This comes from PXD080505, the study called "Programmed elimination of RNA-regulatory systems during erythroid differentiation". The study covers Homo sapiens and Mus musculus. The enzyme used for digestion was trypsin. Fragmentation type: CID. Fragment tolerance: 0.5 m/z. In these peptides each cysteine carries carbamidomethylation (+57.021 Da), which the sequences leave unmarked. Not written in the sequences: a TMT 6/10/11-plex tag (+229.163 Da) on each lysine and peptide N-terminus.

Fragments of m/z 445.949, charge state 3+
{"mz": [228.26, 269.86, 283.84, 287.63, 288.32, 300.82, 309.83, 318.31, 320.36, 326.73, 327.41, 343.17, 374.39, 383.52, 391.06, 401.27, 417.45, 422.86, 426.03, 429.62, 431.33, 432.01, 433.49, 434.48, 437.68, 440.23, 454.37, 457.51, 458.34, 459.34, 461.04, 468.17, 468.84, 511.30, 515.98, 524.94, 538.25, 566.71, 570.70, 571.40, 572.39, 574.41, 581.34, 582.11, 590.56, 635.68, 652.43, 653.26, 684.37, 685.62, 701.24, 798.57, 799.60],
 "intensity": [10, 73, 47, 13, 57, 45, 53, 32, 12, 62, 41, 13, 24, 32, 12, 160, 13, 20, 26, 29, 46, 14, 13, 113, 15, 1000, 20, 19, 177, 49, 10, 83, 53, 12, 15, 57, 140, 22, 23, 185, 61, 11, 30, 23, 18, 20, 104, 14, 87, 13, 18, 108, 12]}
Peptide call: IDLLNHLIR (almost certain, 99%)
Mods: only the fixed ones
Elemental formula: C58[13C]4H107N16[15N]O15
Intensity explained: 43%
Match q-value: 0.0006
Species: Mus musculus
Stretches of unproven order: I1-D2
Labelled peaks:
269.86	y4 2+
288.32	y2
326.73	y5 2+
401.27	y3
458.34	b2
459.34	b2 iso1
468.17	b6 2+
524.94	b7 2+
538.25	y4
571.40	b3
572.39	b3 iso1
581.34	b8 2+
652.43	y5
653.26	y5 iso1
684.37	b4
798.57	b5
799.60	b5 iso1